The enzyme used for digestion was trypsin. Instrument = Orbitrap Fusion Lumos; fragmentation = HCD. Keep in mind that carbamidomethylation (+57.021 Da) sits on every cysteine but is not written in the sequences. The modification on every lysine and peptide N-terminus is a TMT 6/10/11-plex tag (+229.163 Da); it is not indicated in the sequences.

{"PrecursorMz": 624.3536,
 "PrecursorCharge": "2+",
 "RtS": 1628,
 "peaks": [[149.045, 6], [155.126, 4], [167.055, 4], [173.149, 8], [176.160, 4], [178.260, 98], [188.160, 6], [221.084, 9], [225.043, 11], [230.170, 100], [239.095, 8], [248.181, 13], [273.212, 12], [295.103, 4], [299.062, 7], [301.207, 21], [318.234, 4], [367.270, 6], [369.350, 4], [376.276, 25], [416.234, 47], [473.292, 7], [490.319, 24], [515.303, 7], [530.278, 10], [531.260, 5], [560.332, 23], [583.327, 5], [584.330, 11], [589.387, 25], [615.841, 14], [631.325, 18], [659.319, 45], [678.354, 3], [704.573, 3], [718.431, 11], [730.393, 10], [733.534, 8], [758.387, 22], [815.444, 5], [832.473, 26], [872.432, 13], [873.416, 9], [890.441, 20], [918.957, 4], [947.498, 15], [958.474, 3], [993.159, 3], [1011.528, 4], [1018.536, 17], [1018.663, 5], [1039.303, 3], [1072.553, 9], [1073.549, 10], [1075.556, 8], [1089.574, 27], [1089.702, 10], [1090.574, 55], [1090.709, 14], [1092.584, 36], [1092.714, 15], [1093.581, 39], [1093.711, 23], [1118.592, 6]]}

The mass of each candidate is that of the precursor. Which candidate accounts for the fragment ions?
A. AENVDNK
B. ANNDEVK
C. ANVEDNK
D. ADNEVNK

D. Matches among the b and y ions: 6 for A, 4 for B, 6 for C and 12 for D.

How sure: confident
Fragment matches:
* 230.170 = whole tag
* 273.212 = a1+
* 301.207 = b1+
* 376.276 = y1+
* 416.234 = b2+
* 473.292 = y2-NH3+
* 490.319 = y2+
* 530.278 = b3+
* 589.387 = y3+
* 615.841 = p-NH3++
* 631.325 = a4+
* 659.319 = b4+
* 718.431 = y4+
* 730.393 = a5+
* 758.387 = b5+
* 815.444 = y5-NH3+
* 832.473 = y5+
* 872.432 = b6+
* 947.498 = y6+